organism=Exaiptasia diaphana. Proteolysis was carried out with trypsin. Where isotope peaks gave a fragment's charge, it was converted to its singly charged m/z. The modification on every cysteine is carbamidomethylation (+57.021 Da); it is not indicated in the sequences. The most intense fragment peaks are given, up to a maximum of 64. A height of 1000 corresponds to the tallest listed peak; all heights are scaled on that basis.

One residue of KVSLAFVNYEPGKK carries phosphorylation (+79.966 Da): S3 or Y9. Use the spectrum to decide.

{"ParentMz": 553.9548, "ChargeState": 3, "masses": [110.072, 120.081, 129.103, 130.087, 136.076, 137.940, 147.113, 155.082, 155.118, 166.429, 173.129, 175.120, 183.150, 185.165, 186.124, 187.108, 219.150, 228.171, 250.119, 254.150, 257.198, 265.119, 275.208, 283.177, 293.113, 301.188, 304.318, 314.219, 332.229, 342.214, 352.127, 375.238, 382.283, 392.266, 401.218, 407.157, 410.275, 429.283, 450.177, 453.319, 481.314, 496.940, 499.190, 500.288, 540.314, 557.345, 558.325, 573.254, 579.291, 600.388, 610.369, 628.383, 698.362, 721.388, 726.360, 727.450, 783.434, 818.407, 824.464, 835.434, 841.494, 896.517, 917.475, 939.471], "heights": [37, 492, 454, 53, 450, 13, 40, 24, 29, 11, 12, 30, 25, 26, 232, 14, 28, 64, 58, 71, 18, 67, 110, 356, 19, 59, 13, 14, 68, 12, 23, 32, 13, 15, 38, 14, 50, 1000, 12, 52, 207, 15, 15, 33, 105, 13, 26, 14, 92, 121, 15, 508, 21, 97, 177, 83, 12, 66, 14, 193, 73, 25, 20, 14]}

Localization to S3 is in line with y6 at 721.388, b6 at 726.360 and y7 at 835.434; localization to Y9 is not. The modification lies on S3, hence KVS[Phospho]LAFVNYEPGKK.

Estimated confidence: 99%
Ions assigned:
429.283,y4
628.383,b6-H3PO4
120.081,imm. F
129.103,y1-H2O
136.076,imm. Y
283.177,internal-PGK
186.124,internal-GK
481.314,b5-H3PO4
835.434,y7
726.360,b6
275.208,y2
540.314,y5-H2O
721.388,y6
579.291,b5
727.450,b7-H3PO4
841.494,b8-H3PO4
332.229,y3
265.119,internal-YE-CO
818.407,y7-NH3
228.171,b2
130.087,y1-NH3
410.275,b4-H3PO4
147.113,y1
558.325,y5
155.082,internal-PG
352.127,internal-S[Phospho]LA
698.362,a6
917.475,y8-NH3
293.113,internal-YE
257.198,y2-H2O
314.219,y3-H2O
939.471,b8
407.157,internal-NYE